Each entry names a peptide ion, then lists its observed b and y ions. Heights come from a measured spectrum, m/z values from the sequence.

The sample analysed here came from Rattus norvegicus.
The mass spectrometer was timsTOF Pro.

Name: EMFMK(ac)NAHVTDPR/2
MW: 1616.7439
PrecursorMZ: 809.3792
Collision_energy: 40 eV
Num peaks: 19
261.090 18 b2
272.172 100 y2
387.199 18 y3
408.159 19 b3
488.246 28 y4
587.315 16 y5
709.305 12 b5
724.374 38 y6
795.411 13 y7
823.348 7 b6
894.385 17 b7
909.454 19 y8
1031.444 22 b8
1079.559 25 y9
1130.512 7 b9
1210.600 21 y10
1231.560 26 b10
1346.587 17 b11
1357.668 21 y11

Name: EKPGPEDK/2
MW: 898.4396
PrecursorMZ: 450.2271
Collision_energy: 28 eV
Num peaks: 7
262.140 47 y2
412.219 33 b4
488.235 59 y4
509.272 45 b5
545.257 21 y5
638.314 39 b6
642.309 100 y6

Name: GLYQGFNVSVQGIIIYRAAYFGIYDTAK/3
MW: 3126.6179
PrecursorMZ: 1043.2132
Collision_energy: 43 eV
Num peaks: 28
334.176 45 b3
462.235 40 b4
519.256 29 b5
666.325 47 b6
767.393 48 y7
769.886 18 y13^2
780.367 100 b7
826.428 30 y14^2
879.436 16 b8
882.970 57 y15^2
914.462 42 y8
966.468 7 b9
968.022 58 y17^2
990.539 16 b18^2
1032.052 32 y18^2
1077.525 6 y9
1081.586 36 y19^2
1125.102 53 y20^2
1148.562 29 y10
1174.636 31 y21^2
1193.595 49 b11
1219.599 25 y11
1231.658 29 y22^2
1305.192 58 y23^2
1333.703 38 y24^2
1363.700 33 b13
1405.221 65 b25^2
1479.263 30 y26^2

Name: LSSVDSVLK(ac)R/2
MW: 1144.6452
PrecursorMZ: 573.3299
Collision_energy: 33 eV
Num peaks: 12
345.224 49 y2
458.309 76 y3
502.251 40 b5
557.377 40 y4
589.283 40 b6
644.409 76 y5
688.351 14 b7
759.436 100 y6
801.435 22 b8
858.504 42 y7
945.536 31 y8
1032.568 32 y9

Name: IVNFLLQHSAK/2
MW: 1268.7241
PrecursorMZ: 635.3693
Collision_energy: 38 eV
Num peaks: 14
213.160 16 b2
305.182 24 y3
327.203 50 b3
442.241 31 y4
474.271 48 b4
570.299 65 y5
587.355 35 b5
683.383 100 y6
796.468 40 y7
943.536 40 y8
965.557 45 b8
1057.579 69 y9
1123.626 31 b10
1156.647 13 y10

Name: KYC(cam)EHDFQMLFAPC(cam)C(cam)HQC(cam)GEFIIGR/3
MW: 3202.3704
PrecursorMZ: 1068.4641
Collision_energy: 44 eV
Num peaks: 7
232.140 98 y2
345.224 97 y3
785.844 69 b12^2
817.355 100 y13^2
833.325 62 b6
852.874 81 y14^2
1633.703 30 y13

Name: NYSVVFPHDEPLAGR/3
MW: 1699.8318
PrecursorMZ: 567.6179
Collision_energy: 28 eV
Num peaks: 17
278.114 70 b2
365.146 49 b3
447.725 50 y8^2
496.251 58 y9^2
513.314 8 y5
563.282 54 b5
569.786 52 y10^2
619.320 45 y11^2
642.357 56 y6
668.854 54 y12^2
712.370 100 y13^2
757.384 32 y7
793.902 79 y14^2
894.443 55 y8
991.496 62 y9
1138.564 45 y10
1237.632 30 y11